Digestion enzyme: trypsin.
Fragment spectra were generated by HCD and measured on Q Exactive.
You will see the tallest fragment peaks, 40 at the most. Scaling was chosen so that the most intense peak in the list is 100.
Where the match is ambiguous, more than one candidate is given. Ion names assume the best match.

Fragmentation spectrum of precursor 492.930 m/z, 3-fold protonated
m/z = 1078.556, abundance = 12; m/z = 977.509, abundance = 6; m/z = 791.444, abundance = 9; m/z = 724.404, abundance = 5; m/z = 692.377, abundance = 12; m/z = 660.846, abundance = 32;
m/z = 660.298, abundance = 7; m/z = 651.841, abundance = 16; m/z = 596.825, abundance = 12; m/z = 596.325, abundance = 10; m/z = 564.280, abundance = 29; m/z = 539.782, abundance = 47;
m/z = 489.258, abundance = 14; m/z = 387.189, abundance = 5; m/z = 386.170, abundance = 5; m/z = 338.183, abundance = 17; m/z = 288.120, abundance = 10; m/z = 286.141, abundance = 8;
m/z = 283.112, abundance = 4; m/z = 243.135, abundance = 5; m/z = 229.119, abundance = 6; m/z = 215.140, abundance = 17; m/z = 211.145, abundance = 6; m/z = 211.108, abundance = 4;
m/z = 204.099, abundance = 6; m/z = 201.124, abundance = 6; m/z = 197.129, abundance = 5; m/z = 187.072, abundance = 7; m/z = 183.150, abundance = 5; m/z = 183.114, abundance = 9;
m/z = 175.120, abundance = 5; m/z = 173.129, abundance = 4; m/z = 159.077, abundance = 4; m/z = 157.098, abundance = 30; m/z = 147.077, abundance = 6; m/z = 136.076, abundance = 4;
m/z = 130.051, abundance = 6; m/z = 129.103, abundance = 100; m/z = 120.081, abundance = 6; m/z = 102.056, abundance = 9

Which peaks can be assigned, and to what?
539.782: y9(2+)
564.280: y4
338.183: y2
651.841: b12(2+)
489.258: y8(2+)
1078.556: y9
692.377: y5
288.120: TGE internal
791.444: y6
102.056: imm. E
286.141: GEV internal
977.509: y8
175.120: y1
387.189: EVTG internal
136.076: imm. Y

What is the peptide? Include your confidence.
GIEVTGEVKPEYR, 99%

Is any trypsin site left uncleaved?
None were missed.

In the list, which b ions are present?
b12.

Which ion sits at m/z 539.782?
Ion y9(2+) is the peak at m/z 539.782: the last 9 residues (TGEVKPEYR), charge 2+.